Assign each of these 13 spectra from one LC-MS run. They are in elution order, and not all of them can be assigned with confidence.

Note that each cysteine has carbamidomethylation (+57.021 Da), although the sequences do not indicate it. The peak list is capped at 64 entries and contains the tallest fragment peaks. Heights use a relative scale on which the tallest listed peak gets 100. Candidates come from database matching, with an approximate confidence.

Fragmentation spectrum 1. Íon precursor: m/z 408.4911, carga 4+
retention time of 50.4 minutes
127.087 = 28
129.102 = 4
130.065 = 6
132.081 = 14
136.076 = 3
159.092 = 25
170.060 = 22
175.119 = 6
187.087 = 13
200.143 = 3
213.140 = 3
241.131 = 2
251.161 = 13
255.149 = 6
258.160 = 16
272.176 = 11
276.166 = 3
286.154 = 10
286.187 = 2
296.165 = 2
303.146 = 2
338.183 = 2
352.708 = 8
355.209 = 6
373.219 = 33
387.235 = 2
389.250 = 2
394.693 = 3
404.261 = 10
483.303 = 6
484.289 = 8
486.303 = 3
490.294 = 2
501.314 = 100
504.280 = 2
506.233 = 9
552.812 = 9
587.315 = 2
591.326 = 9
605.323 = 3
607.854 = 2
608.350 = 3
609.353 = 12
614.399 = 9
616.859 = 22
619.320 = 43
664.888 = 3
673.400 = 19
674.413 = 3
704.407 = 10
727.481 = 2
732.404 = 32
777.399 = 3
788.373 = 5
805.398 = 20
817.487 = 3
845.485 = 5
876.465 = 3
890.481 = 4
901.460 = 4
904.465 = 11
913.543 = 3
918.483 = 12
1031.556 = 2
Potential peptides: no confident match

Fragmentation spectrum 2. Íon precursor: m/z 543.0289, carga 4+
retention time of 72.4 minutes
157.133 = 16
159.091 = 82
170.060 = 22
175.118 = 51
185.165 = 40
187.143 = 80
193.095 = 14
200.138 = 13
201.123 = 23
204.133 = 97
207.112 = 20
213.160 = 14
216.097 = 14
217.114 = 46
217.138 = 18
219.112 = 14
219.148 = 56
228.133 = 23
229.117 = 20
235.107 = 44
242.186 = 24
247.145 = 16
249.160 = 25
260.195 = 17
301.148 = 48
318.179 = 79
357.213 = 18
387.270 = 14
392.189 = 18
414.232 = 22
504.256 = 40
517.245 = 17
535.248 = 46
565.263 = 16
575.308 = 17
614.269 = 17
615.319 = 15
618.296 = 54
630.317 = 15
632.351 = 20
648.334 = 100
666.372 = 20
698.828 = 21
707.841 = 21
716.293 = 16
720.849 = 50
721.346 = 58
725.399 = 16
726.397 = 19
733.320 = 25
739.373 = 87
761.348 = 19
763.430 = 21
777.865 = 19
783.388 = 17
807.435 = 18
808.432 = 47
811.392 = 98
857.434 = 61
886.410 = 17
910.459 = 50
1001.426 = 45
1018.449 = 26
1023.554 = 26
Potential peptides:
1. AGYKDLYVLKN[Deamidated]GLDNWNGK (prob. 0.90)
Calculated monoisotopic mass: 2168.0902 Da; Backbone bonds with an ion: 11 of 18
Peak annotations:
* 159.091 = W immonium
* 185.165 = internal-VL-CO
* 201.123 = internal-DL-CO
* 204.133 = y2
* 213.160 = internal-VL
* 229.117 = internal-DL
* 242.186 = internal-LK
* 301.148 = y3-NH3
* 318.179 = y3
* 357.213 = internal-KDL
* 414.232 = internal-LKN[Deamidated]G
* 504.256 = y4
* 517.245 = b5-H2O
* 535.248 = b5
* 565.263 = y10-NH3^2
* 618.296 = y5
* 630.317 = y11^2
* 648.334 = b6
* 716.293 = y6-NH3
* 733.320 = y6
* 811.392 = b7
* 886.410 = y8-NH3
* 910.459 = b8
* 1001.426 = y9-NH3
* 1018.449 = y9
* 1023.554 = b9

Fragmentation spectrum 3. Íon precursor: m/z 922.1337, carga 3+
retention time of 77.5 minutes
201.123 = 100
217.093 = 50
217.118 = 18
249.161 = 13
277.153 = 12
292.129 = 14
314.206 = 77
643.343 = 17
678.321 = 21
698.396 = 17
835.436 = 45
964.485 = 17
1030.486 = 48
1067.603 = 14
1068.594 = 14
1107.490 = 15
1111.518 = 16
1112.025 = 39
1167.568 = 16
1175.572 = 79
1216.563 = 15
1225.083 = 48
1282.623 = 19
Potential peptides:
1. SLIVGAYMEEPKFDDNRVPLNGAAR isolated at M+2 (prob. 0.80)
2. SLIVGAYMEEPKFDDN[Deamidated]RVPLNGAAR isolated at M+1 (prob. 0.10)
Deamidation and a 13C precursor both add about 1 Da.
Peak annotations under the best match:
* 201.123 = b2
* 292.129 = internal-GAY
* 314.206 = b3
* 698.396 = y7
* 835.436 = b8
* 964.485 = b9
* 1067.603 = y10
* 1111.518 = y19^2
* 1112.025 = y19^2 iso1
* 1175.572 = y21^2
* 1216.563 = y22-NH3^2
* 1225.083 = y22^2

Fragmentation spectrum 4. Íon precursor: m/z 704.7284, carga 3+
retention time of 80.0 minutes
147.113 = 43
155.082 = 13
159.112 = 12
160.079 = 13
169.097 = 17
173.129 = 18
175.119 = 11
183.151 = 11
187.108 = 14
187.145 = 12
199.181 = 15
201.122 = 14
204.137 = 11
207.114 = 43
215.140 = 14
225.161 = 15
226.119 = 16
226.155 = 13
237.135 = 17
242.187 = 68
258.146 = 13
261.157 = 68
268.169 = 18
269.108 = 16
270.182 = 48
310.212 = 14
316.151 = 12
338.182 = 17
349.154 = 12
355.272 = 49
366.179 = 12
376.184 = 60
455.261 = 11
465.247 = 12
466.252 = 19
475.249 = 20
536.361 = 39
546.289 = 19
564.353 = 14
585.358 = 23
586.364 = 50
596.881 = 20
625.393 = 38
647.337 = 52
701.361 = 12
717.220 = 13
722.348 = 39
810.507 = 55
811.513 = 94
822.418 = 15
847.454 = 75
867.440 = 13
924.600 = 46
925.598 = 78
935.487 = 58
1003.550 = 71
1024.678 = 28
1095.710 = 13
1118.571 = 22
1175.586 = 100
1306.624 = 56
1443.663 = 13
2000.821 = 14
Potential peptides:
1. LKLITVHMGN[Deamidated]GVSLTAVDGGK isolated at M+1 (prob. 0.90)
Calculated monoisotopic mass: 2110.1456 Da; Backbone bonds with an ion: 16 of 20
Peak annotations:
* 147.113 = y1
* 173.129 = internal-TV-CO
* 187.108 = y2-NH3
* 187.145 = internal-IT-CO
* 201.122 = internal-TV
* 204.137 = y2
* 215.140 = internal-IT
* 225.161 = b2-NH3
* 237.135 = internal-VH
* 242.187 = b2
* 261.157 = y3
* 269.108 = internal-HM
* 338.182 = internal-TVH
* 355.272 = b3
* 376.184 = y4
* 465.247 = y10-NH3^2
* 475.249 = y5
* 546.289 = y6
* 647.337 = y7
* 722.348 = y15^2
* 822.418 = y17^2
* 847.454 = y9
* 935.487 = y19^2
* 1003.550 = y11
* 1118.571 = y12
* 1175.586 = y13
* 1306.624 = y14

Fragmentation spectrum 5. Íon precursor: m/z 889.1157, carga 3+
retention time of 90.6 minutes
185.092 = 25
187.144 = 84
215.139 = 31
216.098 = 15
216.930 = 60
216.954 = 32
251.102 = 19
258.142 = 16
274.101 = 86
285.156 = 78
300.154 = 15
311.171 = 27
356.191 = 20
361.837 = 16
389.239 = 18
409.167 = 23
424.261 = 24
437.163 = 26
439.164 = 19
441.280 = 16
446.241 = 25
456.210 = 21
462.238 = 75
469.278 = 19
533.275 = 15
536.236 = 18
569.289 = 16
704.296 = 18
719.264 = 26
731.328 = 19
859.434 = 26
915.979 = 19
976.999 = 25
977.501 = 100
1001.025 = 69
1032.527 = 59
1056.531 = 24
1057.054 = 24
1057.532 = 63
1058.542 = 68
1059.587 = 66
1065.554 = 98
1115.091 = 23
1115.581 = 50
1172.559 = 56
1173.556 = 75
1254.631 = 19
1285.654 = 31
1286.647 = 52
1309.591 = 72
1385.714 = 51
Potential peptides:
1. SADYVEGLINDAN[Deamidated]DKGATALTEIKR (prob. 0.40)
2. SADYVEGLIN[Deamidated]DANDKGATALTEIKR (prob. 0.35)
Localization is not certain.
Peak annotations under the best match:
* 274.101 = b3
* 300.154 = internal-EGL
* 409.167 = a4
* 437.163 = b4
* 536.236 = b5
* 704.296 = b7-H2O
* 859.434 = y16^2
* 915.979 = y17^2
* 1001.025 = y19^2
* 1056.531 = y20-H2O^2
* 1057.054 = y20-NH3^2
* 1065.554 = y20^2
* 1115.091 = y21^2
* 1173.556 = b23-NH3^2

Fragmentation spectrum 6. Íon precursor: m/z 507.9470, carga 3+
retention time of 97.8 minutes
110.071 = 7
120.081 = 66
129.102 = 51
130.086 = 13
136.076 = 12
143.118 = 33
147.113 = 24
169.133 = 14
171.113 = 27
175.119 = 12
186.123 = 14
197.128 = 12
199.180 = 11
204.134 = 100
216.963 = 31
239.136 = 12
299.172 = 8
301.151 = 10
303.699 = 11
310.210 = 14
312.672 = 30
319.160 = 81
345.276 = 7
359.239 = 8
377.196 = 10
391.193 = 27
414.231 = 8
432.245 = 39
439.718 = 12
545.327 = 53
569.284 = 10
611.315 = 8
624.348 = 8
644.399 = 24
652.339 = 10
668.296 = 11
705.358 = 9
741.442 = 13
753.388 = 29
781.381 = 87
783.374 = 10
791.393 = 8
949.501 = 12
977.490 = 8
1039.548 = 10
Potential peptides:
1. LGIQAFEPVLIDGK plus a sodium ion in place of a proton (+21.982 Da), site not determined (prob. 0.90)
Peak annotations:
* 120.081 = F immonium
* 129.102 = y1-H2O
* 130.086 = y1-NH3
* 143.118 = a2
* 147.113 = y1
* 169.133 = internal-PV-CO
* 171.113 = b2
* 186.123 = y2-H2O
* 197.128 = internal-PV
* 204.134 = y2
* 299.172 = internal-GIQ
* 301.151 = y3-H2O
* 310.210 = internal-PVL
* 319.160 = y3
* 414.231 = y4-H2O
* 432.245 = y4
* 545.327 = y5
* 611.315 = y11-NH3^2
* 644.399 = y6
* 741.442 = y7
* 753.388 = a7
* 781.381 = b7
* 1039.548 = y9

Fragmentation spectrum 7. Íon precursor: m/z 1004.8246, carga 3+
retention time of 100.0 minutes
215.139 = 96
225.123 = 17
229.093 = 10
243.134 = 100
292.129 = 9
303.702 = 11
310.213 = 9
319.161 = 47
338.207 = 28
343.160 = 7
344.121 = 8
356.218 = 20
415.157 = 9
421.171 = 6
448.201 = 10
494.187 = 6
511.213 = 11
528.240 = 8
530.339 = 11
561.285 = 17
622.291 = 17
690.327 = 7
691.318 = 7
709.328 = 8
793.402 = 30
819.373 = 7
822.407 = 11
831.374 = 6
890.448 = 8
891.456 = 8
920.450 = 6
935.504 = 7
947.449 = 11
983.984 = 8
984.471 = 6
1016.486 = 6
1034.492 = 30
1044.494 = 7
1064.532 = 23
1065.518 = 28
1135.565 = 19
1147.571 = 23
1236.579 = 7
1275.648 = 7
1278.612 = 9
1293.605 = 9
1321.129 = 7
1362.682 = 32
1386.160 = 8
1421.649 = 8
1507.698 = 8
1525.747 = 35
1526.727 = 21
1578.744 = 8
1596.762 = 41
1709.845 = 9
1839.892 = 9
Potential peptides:
1. ELLANNDIYQEIAYSQLSKEELEN[Deamidated]GK (prob. 0.95)
Calculated monoisotopic mass: 3011.4611 Da; Backbone bonds with an ion: 19 of 25
Peak annotations:
* 215.139 = a2
* 225.123 = b2-H2O
* 229.093 = internal-NN
* 243.134 = b2
* 292.129 = internal-YQ
* 319.161 = y3
* 338.207 = b3-H2O
* 343.160 = internal-NDI
* 344.121 = internal-NND
* 356.218 = b3
* 415.157 = internal-ANND
* 421.171 = internal-YQE
* 448.201 = y4
* 561.285 = y5
* 690.327 = y6
* 819.373 = y7
* 947.449 = y8
* 983.984 = y17^2
* 1016.486 = y9-H2O
* 1034.492 = y9
* 1065.518 = y18^2
* 1147.571 = y10
* 1236.579 = y21^2
* 1275.648 = y11
* 1293.605 = y22^2
* 1362.682 = y12
* 1507.698 = y13-H2O
* 1525.747 = y13
* 1578.744 = y14-H2O
* 1596.762 = y14
* 1709.845 = y15

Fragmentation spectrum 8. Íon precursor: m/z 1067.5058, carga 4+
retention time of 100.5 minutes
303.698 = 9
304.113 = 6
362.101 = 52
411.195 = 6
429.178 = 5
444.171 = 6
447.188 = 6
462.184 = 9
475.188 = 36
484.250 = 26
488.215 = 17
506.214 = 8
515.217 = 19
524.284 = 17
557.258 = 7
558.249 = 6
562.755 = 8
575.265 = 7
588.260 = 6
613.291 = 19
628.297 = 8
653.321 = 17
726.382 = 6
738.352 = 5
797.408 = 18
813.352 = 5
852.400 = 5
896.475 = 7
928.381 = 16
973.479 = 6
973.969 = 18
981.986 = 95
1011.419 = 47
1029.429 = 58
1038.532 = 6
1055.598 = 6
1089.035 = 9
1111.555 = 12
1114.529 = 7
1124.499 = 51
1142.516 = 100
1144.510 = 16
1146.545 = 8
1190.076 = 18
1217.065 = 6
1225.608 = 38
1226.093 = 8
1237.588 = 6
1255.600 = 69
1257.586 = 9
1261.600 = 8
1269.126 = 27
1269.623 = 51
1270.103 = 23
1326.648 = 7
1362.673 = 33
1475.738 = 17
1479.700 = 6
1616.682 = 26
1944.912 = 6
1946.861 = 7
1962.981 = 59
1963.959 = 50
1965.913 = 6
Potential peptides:
1. SVSHIECDTIIMDDISASDTIPFNEIHNSQVALEHEAK isolated at M+1 (prob. 0.99)
Calculated monoisotopic mass: 4264.9893 Da; Backbone bonds with an ion: 24 of 37
Peak annotations:
* 304.113 = internal-SDT
* 362.101 = internal-MDD
* 411.195 = b4
* 484.250 = y4
* 488.215 = internal-PFNE
* 506.214 = b9-H2O^2
* 515.217 = b9^2
* 524.284 = b5
* 562.755 = b10-H2O^2
* 613.291 = y5
* 628.297 = b11^2
* 653.321 = b6
* 726.382 = y6
* 738.352 = internal-PFNEIH
* 797.408 = y7
* 813.352 = b7
* 896.475 = y8
* 928.381 = b8
* 973.479 = y17-NH3^2
* 981.986 = y17^2
* 1011.419 = b9-H2O
* 1029.429 = b9
* 1038.532 = y18^2
* 1089.035 = y19^2
* 1111.555 = y10
* 1124.499 = b10-H2O
* 1142.516 = b10
* 1146.545 = y20^2
* 1190.076 = y21^2
* 1217.065 = y22-NH3^2
* 1225.608 = y11
* 1237.588 = b11-H2O
* 1255.600 = b11
* 1261.600 = b34^3
* 1269.126 = y23^2
* 1269.623 = y23^2 iso1
* 1362.673 = y12
* 1475.738 = y13
* 1616.682 = b14
* 1962.981 = y17

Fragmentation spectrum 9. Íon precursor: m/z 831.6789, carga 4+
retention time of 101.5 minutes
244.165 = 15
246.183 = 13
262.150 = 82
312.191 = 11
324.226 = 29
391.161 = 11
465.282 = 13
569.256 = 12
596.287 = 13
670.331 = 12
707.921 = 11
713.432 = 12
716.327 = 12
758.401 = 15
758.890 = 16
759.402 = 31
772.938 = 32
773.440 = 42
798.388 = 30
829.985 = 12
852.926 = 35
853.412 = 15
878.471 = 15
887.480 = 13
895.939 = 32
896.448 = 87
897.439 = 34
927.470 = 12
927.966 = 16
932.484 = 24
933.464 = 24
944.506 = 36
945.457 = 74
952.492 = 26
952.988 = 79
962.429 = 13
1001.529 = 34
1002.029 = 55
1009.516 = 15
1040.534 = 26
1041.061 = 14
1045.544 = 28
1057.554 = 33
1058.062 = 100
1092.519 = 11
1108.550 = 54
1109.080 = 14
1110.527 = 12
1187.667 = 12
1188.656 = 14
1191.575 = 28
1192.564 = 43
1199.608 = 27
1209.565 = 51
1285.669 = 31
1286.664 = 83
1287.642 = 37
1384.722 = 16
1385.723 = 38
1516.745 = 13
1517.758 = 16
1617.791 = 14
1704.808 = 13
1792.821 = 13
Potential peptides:
1. KTPEVDQFYTPLLSSTMVSDELERPN[Deamidated]VVK (prob. 0.90)
Calculated monoisotopic mass: 3322.6643 Da; Backbone bonds with an ion: 16 of 28
Peak annotations:
* 246.183 = y2
* 312.191 = internal-TPL
* 324.226 = internal-PLL
* 391.161 = internal-DQF
* 569.256 = internal-PEVDQ
* 596.287 = b10-H2O^2
* 670.331 = b6
* 713.432 = y6
* 716.327 = internal-PEVDQF
* 758.401 = b13-NH3^2
* 758.890 = y13^2
* 798.388 = b7
* 852.926 = y15^2
* 895.939 = b16-NH3^2
* 896.448 = y16^2
* 927.470 = b8-H2O
* 945.457 = b8
* 952.988 = y17^2
* 1009.516 = y18^2
* 1058.062 = y19^2
* 1108.550 = b9
* 1191.575 = b10-H2O
* 1192.564 = b10-NH3
* 1199.608 = y10
* 1209.565 = b10
* 1286.664 = y11
* 1385.723 = y12
* 1516.745 = y13
* 1517.758 = y13 iso1
* 1617.791 = y14

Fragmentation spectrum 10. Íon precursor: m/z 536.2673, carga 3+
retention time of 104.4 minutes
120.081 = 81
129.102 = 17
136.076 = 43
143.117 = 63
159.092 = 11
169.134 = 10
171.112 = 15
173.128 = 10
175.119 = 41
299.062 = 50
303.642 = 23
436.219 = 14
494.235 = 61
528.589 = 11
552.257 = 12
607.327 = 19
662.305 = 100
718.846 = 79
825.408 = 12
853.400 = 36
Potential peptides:
1. GLIGYPTEFLSMTR + a sodium ion in place of a proton (+21.982 Da) (site open) (prob. 0.90)
Peak annotations:
* 120.081 = F immonium
* 136.076 = Y immonium
* 143.117 = a2
* 171.112 = b2
* 175.119 = y1
* 494.235 = y4
* 552.257 = y9^2
* 607.327 = y5
* 662.305 = y11^2
* 718.846 = y12^2
* 825.408 = a8
* 853.400 = b8

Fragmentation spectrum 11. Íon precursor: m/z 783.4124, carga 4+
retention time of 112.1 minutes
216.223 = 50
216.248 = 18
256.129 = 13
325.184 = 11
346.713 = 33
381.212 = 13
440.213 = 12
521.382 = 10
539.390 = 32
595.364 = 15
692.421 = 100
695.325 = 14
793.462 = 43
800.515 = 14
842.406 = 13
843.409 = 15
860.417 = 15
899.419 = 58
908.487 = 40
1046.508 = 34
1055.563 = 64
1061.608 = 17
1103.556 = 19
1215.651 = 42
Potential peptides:
1. FPGTTLDKIEIPLNDGSYIFDTPGIIHR isolated at M+1 (prob. 0.55)
Peak annotations:
* 256.129 = internal-PGT
* 325.184 = internal-PLN
* 346.713 = y6^2
* 440.213 = internal-PLND
* 595.364 = y5
* 692.421 = y6
* 793.462 = y7
* 843.409 = b8-NH3
* 908.487 = y8
* 1055.563 = y9
* 1215.651 = b11

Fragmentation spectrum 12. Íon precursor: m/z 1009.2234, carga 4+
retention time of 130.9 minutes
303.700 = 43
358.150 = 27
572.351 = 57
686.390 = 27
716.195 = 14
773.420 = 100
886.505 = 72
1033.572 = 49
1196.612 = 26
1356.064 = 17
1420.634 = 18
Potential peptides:
1. GNWYYFDNN[Deamidated]GHMVYGLQHLNGEVQYFLSNGVQLR (prob. 0.25)
2. GNWYYFDNNGHMVYGLQHLN[Deamidated]GEVQYFLSNGVQLR (prob. 0.25)
Peak annotations under the best match:
* 358.150 = b3
* 572.351 = y5
* 686.390 = y6
* 773.420 = y7
* 886.505 = y8
* 1033.572 = y9

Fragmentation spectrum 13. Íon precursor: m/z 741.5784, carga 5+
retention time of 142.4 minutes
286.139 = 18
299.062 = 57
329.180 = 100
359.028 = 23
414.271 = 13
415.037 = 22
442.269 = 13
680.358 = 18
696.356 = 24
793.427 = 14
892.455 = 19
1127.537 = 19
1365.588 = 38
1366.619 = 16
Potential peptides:
1. TNLLPEDTISLHDIEDLNYEDIKDLLYDAALK isolated at M+1 (prob. 0.60)
Peak annotations:
* 329.180 = b3
* 414.271 = a4
* 442.269 = b4
* 680.358 = y6
* 892.455 = y15^2

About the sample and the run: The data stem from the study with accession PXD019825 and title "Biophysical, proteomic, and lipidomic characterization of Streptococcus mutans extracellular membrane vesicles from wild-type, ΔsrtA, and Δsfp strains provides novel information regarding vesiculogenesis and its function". Origin (species): Streptococcus mutans serotype C. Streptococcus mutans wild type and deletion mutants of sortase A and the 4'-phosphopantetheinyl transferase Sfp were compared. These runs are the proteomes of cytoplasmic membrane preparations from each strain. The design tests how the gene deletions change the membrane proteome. Sample conditions: material: cytoplasmic membrane; medium: Terleckyj defined medium; genotype: srtA deletion. Enzyme: trypsin. Acquired on Q Exactive HF.